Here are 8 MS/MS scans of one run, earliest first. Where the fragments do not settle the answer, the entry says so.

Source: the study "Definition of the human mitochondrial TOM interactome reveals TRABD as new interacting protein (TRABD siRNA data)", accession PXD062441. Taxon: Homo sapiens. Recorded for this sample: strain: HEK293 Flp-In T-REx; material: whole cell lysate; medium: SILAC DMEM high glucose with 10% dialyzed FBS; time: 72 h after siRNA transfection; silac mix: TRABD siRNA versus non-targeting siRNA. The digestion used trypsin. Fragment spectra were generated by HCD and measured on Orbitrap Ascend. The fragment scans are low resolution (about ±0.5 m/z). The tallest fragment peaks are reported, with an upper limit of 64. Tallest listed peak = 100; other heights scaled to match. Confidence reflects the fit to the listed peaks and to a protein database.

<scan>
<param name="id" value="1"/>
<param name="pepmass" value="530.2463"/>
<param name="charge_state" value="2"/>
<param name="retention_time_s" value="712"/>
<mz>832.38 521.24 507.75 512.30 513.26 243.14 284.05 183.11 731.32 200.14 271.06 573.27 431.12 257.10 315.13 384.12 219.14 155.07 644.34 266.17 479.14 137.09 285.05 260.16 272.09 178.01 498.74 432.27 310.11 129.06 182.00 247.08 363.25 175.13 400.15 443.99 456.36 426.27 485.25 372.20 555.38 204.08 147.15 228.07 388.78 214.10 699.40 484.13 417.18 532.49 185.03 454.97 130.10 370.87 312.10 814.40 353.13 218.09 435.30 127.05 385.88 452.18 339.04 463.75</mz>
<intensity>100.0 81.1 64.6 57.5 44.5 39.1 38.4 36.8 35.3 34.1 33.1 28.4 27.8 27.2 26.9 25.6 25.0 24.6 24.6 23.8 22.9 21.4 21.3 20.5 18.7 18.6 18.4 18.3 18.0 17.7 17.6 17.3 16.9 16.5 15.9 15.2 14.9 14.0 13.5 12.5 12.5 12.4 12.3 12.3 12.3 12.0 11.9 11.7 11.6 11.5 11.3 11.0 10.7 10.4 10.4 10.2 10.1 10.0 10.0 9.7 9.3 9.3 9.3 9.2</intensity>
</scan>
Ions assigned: y1-18 137.09 | y1 155.07 | a2 200.14 | b2 228.07 | b3-17 312.10 | y2 315.13 | prec-18^2 521.24 | y4 573.27 | y5 644.34 | y6 731.32 | y7-18 814.40 | y7 832.38
Top candidate: QVTSAEEC(cam)K(+8) (99%)
Mods: carbamidomethylation on C8 and a heavy SILAC label on K9 | Chemical formula: C35[13C]6H70N10[15N]2O18S | Calculated monoisotopic mass: 1058.4794 Da | Bond coverage: 6 of 8 | Protein match: Transportin-3 (TNPO3, Q9Y5L0) | Organism: Homo sapiens

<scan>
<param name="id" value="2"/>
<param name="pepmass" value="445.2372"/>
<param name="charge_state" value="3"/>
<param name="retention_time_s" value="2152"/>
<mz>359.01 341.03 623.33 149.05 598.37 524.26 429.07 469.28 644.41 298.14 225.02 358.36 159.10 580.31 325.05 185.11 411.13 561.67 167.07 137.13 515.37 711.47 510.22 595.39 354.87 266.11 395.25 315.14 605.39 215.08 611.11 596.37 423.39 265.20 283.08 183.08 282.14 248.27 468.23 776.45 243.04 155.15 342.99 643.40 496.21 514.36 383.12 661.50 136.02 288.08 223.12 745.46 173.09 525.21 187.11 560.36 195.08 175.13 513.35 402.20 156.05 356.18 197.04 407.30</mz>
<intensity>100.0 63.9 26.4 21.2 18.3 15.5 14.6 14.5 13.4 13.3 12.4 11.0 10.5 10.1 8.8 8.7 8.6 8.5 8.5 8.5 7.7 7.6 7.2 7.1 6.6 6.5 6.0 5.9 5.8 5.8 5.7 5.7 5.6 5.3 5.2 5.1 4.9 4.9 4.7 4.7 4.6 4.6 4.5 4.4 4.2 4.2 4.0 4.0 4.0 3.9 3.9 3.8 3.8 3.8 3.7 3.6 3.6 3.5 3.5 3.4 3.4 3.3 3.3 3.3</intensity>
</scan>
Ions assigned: y1-18 137.13 | y1 155.15 | Imm-W 159.10 | a2 173.09 | b2-18 183.08 | y2-18 265.20 | y5^2 356.18 | b4 395.25 | y3 469.28 | b5 524.26 | b5 13C 525.21 | y4-18 580.31 | y4 598.37 | b6 623.33 | y5 711.47
Top candidate: ISHGEVLEWQK(+8) (99%)
Mods: a heavy SILAC label on K11 | Chemical formula: C54[13C]6H92N14[15N]2O18 | Calculated monoisotopic mass: 1332.6917 Da | Bond coverage: 6 of 10 | Protein match: Serrate RNA effector molecule homolog (SRRT, Q9BXP5) | Organism: Homo sapiens

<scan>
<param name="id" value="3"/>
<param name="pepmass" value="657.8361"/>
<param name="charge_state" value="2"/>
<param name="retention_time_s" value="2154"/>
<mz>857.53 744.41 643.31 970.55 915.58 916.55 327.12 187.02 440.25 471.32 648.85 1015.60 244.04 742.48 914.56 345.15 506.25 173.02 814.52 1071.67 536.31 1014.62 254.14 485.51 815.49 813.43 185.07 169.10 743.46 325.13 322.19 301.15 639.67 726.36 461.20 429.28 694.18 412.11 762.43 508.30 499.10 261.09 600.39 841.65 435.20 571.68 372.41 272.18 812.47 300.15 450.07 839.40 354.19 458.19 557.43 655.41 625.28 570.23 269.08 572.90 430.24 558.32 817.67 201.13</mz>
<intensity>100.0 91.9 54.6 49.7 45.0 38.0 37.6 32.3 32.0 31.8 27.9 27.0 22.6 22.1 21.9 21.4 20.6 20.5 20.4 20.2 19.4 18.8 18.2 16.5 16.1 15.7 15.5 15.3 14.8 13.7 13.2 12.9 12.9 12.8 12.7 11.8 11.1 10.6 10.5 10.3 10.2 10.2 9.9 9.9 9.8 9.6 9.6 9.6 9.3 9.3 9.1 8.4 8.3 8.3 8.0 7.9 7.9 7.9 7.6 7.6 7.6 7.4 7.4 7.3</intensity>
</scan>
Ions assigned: b2 173.02 | y1 185.07 | b3 244.04 | y2-18 254.14 | y2 272.18 | b4-18 327.12 | b4 345.15 | y7^2 429.28 | y3 435.20 | b5-18 440.25 | b5 458.19 | y4 506.25 | y9^2 536.31 | y11^2 600.39 | y5-18 625.28 | y5 643.31 | prec-18^2 648.85 | b7-17 655.41 | y6-18 726.36 | y6 744.41 | y7-18 839.40 | y7 857.53 | y8 970.55 | y9 1071.67
Top candidate: DGATILTHAYSR(+10) (99%)
Mods: a heavy SILAC label on R12 | Chemical formula: C50[13C]6H89N13[15N]4O19 | Calculated monoisotopic mass: 1313.6603 Da | Bond coverage: 11 of 11 | Protein match: Translation initiation factor eIF2B subunit alpha (EIF2B1, Q14232) | Organism: Homo sapiens

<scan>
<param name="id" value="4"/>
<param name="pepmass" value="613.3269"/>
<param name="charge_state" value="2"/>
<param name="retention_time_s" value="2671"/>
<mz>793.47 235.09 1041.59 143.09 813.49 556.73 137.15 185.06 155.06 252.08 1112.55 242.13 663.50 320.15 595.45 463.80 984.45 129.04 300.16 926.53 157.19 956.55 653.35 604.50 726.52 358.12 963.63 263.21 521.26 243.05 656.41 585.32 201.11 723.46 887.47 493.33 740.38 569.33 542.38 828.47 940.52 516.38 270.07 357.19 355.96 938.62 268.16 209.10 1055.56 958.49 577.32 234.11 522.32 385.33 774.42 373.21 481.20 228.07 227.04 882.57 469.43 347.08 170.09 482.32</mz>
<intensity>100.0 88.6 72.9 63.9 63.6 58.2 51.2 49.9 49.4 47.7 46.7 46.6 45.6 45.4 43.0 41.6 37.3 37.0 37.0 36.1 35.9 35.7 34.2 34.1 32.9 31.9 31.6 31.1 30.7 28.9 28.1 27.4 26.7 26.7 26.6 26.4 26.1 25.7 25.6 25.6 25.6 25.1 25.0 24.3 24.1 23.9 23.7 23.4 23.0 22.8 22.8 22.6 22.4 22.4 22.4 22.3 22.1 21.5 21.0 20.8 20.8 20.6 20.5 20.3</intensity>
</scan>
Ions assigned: y1-18 137.15 | y1 155.06 | a2 157.19 | b2 185.06 | y2 268.16 | b3 300.16 | a4 385.33 | y7^2 463.80 | y4 516.38 | y8^2 521.26 | y9^2 556.73 | prec-18^2 604.50 | y5 653.35 | y6 813.49 | y7 926.53 | b8-18 940.52 | b8 958.49 | y8 1041.59 | y9 1112.55
Top candidate: IADLC(cam)HTFIK(+8) (99%)
Mods: carbamidomethylation on C5 and a heavy SILAC label on K10 | Chemical formula: C49[13C]6H88N12[15N]2O15S | Calculated monoisotopic mass: 1224.6416 Da | Bond coverage: 8 of 9 | Protein match: Translation initiation factor eIF2B subunit alpha (EIF2B1, Q14232) | Organism: Homo sapiens

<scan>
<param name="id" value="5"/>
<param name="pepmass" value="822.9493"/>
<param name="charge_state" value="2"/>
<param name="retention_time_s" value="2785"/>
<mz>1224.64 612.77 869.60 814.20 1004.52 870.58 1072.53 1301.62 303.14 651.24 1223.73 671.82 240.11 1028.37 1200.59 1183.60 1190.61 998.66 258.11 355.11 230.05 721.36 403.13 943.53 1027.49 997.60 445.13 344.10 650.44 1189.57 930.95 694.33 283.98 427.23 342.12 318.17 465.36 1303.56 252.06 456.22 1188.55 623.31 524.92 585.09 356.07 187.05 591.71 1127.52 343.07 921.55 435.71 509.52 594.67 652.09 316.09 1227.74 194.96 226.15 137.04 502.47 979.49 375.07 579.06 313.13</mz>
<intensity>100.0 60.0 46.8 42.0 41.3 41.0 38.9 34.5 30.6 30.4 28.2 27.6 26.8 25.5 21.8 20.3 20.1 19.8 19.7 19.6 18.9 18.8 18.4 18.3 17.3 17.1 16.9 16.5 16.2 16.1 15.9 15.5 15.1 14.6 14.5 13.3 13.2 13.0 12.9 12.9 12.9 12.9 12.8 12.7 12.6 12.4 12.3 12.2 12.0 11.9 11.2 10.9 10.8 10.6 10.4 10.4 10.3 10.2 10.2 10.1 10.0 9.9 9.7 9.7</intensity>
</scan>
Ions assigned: b4 355.11 | y4 456.22 | b7-18 623.31 | y6 650.44 | y7 721.36 | prec-18^2 814.20 | y10 1004.52 | b13 1189.57
Top candidate: ALIGATNPADAPPGTIR(+10) (45%)

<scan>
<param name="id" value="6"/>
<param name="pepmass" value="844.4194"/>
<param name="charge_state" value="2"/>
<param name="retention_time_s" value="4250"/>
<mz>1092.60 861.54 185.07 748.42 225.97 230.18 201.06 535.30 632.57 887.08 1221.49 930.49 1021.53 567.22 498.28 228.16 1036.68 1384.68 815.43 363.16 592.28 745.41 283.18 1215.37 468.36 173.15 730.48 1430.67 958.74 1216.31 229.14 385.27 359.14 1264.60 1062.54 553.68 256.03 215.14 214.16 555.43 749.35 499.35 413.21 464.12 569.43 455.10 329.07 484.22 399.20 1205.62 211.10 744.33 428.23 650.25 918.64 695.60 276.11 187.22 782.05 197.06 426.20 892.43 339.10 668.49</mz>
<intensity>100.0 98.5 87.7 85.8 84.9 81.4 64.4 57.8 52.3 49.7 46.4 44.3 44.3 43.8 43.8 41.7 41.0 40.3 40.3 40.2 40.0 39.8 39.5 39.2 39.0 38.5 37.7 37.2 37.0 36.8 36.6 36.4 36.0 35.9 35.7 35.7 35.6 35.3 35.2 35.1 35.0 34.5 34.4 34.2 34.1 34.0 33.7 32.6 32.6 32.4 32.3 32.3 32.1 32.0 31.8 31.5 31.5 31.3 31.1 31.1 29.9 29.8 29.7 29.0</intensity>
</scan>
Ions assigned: b2 173.15 | y1 185.07 | y2 256.03 | y3 385.27 | y6 745.41 | y7 892.43 | y8 1021.53 | y9 1092.60 | y10 1205.62
Top candidate: TAFYLAEFFVNEAR(+10) (90%)
Mods: a heavy SILAC label on R14 | Chemical formula: C74[13C]6H112N14[15N]4O22 | Calculated monoisotopic mass: 1686.8281 Da | Bond coverage: 9 of 13 | Protein match: Gamma-glutamyl hydrolase (GGH, Q92820) | Organism: Homo sapiens

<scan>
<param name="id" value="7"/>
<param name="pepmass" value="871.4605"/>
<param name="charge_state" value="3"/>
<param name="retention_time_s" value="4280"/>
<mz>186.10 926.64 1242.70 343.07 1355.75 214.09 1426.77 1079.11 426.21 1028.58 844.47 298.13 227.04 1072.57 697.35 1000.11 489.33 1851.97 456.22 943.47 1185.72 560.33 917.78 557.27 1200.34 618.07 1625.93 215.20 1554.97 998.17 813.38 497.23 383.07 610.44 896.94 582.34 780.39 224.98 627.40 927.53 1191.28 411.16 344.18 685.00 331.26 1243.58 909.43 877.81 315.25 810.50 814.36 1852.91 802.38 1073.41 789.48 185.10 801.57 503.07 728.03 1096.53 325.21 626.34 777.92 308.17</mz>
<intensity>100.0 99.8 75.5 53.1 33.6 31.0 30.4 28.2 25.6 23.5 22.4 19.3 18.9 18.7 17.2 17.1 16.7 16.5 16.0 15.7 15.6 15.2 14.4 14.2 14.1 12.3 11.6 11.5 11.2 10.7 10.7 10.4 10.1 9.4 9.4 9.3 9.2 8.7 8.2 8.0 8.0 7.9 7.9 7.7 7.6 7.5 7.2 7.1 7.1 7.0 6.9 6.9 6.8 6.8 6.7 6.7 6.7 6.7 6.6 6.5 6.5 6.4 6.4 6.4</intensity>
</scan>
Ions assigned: a2 186.10 | b2 214.09 | a3 315.25 | b3-18 325.21 | y3 331.26 | b3 343.07 | b4 456.22 | y5 489.33 | b5 557.27 | y6 560.33 | y18^3 618.07 | y7 697.35 | y15^2 777.92 | y16^2 813.38 | y8 844.47 | y17^2 877.81 | y18^2 926.64 | y9 943.47 | y19^2 1000.11 | y20^2 1028.58 | y10 1072.57 | y10 13C 1073.41 | y21^2 1079.11 | y11 1185.72 | y23-18^2 1191.28 | y23^2 1200.34 | y12 1242.70 | y12 13C 1243.58 | y13 1355.75 | y14 1426.77 | y15 1554.97 | y16 1625.93 | y18 1851.97 | y18 13C 1852.91
Top candidate: (cam)-GVEITGFPEAQALGLEVFHAGTALK (65%)

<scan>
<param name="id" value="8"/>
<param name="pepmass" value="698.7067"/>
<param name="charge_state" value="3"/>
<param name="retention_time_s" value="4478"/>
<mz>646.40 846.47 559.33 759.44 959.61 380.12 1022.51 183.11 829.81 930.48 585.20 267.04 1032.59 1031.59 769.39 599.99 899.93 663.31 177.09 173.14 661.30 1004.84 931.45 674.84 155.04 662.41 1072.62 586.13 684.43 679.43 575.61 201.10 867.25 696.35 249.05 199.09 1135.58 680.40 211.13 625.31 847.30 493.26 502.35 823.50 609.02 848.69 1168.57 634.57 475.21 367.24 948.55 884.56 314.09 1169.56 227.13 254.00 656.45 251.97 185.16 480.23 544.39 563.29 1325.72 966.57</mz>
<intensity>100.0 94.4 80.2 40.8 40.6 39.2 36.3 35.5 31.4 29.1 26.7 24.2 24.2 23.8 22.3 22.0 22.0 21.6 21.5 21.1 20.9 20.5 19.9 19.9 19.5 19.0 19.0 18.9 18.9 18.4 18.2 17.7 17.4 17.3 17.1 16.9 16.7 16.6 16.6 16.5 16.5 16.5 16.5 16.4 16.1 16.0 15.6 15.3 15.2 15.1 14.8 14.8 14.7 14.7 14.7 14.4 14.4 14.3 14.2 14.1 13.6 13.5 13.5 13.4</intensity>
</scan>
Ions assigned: a2 173.14 | b2-18 183.11 | y1 185.16 | b2 201.10 | y7^2 380.12 | y4 502.35 | y5 559.33 | b12^2 625.31 | y6 646.40 | y13^2 663.31 | y7 759.44 | b7 769.39 | y8 846.47 | y8 13C 847.30 | y9 959.61 | b10 1022.51 | y10 1072.62 | b11 1135.58 | y13 1325.72
Top candidate: AEDDQPLPGVLLSLSGGLFR(+10) (99%)
Mods: a heavy SILAC label on R20 | Chemical formula: C87[13C]6H150N20[15N]4O30 | Calculated monoisotopic mass: 2093.1032 Da | Bond coverage: 10 of 19